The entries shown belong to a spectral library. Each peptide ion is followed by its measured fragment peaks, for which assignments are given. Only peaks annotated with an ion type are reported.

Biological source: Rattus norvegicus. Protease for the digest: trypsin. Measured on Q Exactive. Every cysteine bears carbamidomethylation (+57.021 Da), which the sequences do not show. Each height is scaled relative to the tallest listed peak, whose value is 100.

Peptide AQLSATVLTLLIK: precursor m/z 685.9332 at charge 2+
129.103 11 y(1)-H2O
130.086 6 y(1)-NH3
147.113 16 y(1)
173.128 7 LS-CO internal
183.077 41 b(2)-NH3
200.104 100 b(2)
201.123 10 LS internal
260.199 11 y(2)
313.188 16 b(3)
486.364 6 y(4)
587.416 6 y(5)
700.506 6 y(6)
900.612 17 y(8)
971.660 6 y(9)
1058.670 23 y(10)
1171.777 20 y(11)
Certainty: 99%

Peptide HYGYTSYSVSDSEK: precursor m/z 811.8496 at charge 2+
129.102 18 y(1)-H2O
130.086 11 y(1)-NH3
136.075 25 Y immonium
147.113 23 y(1)
258.144 9 y(2)-H2O
273.132 98 a(2)
276.156 8 y(2)
301.127 100 b(2)
340.139 18 b(3)-H2O
358.146 9 b(3)
363.184 28 y(3)
478.214 13 y(4)
521.213 12 b(4)
565.249 39 y(5)
664.311 11 y(6)
751.343 23 y(7)
914.403 10 y(8)
941.378 10 b(8)-H2O
1001.430 15 y(9)
1102.502 16 y(10)
1322.557 42 y(12)
1485.624 21 y(13)
Certainty: 99%

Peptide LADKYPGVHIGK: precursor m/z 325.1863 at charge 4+
129.103 100 y(1)-H2O
130.087 11 y(1)-NH3
136.075 43 Y immonium
147.113 12 y(1)
157.133 11 a(2)
186.123 8 y(2)-H2O
204.135 32 y(2)
227.643 9 y(4)^2
294.158 17 GVH internal
317.217 18 y(3)
354.216 18 y(7)^2
391.211 24 PGVH internal
407.196 7 DKY internal
407.244 7 GVHI internal
454.282 17 y(4)
610.366 24 y(6)
707.418 25 y(7)
Certainty: 99%

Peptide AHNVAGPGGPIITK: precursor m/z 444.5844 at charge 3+
127.086 34 GP-CO internal
129.102 44 y(1)-H2O
130.086 28 y(1)-NH3
147.113 45 y(1)
155.081 35 GP internal
183.149 35 PI-CO internal
209.102 90 b(2)
211.144 23 PI internal
212.102 34 GPG internal
248.161 57 y(2)
252.109 14 HN internal
268.164 14 GPI internal
323.146 100 b(3)
325.189 33 VAGP internal
361.242 41 y(3)
391.739 33 y(8)^2
422.207 61 b(4)
474.330 14 y(4)
493.252 15 b(5)
522.274 15 a(6)
533.244 14 b(6)-NH3
550.267 81 b(6)
571.379 24 y(5)
628.410 24 y(6)
685.429 99 y(7)
782.482 14 y(8)
Certainty: 99%

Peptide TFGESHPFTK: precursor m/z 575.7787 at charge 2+
120.080 18 F immonium
129.103 29 y(1)-H2O
130.087 6 y(1)-NH3
147.113 9 y(1)
221.129 100 a(2)
245.127 3 PF internal
248.162 10 y(2)
249.122 11 b(2)
306.142 4 b(3)
346.177 4 PFT internal
395.231 4 y(3)
411.164 8 GESH internal
492.280 41 y(4)
525.257 3 y(9)^2
629.346 3 y(5)
716.376 9 y(6)
756.341 4 b(7)
884.430 4 y(8)-H2O
902.441 40 y(8)
1049.505 3 y(9)
Certainty: 99%